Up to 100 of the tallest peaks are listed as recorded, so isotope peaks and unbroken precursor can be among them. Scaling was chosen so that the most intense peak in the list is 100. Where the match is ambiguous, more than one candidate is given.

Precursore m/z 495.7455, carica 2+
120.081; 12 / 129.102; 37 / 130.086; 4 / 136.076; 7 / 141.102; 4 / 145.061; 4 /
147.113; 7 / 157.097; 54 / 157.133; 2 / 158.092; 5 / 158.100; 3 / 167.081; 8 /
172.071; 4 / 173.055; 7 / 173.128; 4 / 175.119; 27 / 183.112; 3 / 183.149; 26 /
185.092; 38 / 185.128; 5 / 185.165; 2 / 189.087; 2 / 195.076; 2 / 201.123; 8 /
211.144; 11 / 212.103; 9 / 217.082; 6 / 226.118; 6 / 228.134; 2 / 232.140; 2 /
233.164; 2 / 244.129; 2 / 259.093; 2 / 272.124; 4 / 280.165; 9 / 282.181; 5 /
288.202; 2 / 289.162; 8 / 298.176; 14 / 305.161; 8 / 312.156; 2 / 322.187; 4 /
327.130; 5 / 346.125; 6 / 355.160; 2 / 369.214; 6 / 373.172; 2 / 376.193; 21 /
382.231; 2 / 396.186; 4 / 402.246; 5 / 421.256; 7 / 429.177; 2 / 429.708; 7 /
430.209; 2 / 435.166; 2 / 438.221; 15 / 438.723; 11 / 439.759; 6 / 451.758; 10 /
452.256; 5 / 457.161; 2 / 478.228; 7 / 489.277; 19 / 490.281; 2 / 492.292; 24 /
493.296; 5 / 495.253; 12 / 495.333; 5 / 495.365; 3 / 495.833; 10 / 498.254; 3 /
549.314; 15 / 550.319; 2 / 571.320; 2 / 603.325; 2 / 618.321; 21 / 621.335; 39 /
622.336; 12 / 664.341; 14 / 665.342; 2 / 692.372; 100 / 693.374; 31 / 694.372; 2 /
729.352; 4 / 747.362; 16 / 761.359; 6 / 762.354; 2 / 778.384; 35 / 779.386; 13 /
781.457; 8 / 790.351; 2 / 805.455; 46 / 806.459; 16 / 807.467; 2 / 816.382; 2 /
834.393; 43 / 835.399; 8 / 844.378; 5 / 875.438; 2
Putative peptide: [Carbamyl]-LSEELSGGR
Certainty: 90%
Theoretical neutral mass: 989.4778 Da | Share of listed intensity explained: 28% | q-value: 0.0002 | Observed mass: 989.476 Da
Assignments: 157.097 -> b(1), 834.393 -> y(8), 129.102 -> a(1), 175.119 -> y(1), 618.321 -> y(6), 376.193 -> y(4), 489.277 -> y(5), 747.362 -> y(7), 289.162 -> y(3), 835.399 -> y(8) iso1, 346.125 -> internal-SEE, 226.118 -> b(2)-H2O, 158.092 -> y(1)-NH3, 729.352 -> y(7)-H2O, 158.100 -> b(1) iso1, 244.129 -> b(2), 355.160 -> b(3)-H2O, 490.281 -> y(5) iso1, 232.140 -> y(2), 373.172 -> b(3)

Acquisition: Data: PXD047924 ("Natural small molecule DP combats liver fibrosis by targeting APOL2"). This one is from Homo sapiens. The sample: strain: LX-2; material: hepatic stellate cells (live-cell labeling); comparison: 10 µM DP-PT probe versus no-probe control. The proteins were cleaved with trypsin. Instrument = Q Exactive; fragmentation = HCD.